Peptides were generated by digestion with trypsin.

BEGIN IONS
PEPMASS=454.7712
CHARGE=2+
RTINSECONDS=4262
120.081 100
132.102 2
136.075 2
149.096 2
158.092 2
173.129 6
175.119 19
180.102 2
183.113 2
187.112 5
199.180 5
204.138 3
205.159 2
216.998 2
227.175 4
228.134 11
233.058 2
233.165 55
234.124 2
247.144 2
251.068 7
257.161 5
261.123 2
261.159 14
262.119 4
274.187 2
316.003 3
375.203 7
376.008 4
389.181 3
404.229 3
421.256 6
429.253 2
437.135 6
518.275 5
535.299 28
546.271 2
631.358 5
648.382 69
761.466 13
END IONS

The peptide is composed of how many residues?
It contains 7 residues.

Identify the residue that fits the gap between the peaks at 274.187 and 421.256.
Here the gap is 147.069, a match for phenylalanine (F) with its residue mass of 147.068.

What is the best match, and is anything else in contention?
FLLNFVR
Match confidence: confident
Competing matches: -

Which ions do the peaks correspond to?
- 120.081: F immonium
- 158.092: y1-NH3
- 175.119: y1
- 199.180: int. LL-CO
- 227.175: int. LL
- 228.134: int. LN
- 233.165: a2
- 234.124: int. NF-CO
- 247.144: int. FV
- 257.161: y2-NH3
- 261.159: b2
- 262.119: int. NF
- 274.187: y2
- 375.203: int. LNF
- 404.229: y3-NH3
- 421.256: y3
- 518.275: y4-NH3
- 535.299: y4
- 631.358: y5-NH3
- 648.382: y5
- 761.466: y6